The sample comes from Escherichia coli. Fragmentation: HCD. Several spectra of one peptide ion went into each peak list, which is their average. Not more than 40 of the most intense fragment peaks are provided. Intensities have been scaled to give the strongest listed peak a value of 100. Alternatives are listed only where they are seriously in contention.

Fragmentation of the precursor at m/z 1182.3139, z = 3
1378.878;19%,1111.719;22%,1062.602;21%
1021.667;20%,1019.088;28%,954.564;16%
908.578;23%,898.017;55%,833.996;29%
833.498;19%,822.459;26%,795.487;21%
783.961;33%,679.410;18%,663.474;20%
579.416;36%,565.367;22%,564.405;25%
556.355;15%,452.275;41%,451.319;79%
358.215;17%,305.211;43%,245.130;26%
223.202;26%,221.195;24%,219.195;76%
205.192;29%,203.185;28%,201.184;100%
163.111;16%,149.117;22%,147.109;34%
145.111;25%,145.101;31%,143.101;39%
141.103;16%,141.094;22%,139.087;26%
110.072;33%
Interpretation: [+304.2054]-SK[+304.2054]LENMFANMTEGEVHEVNIVLK[+304.2054]
Confidence in the match: tentative
Other contenders: none close
Fragment annotation:
451.319 → y1
564.405 → y2
663.474 → y3
822.459 → b9++
110.072 → immonium H
305.211 → intact tag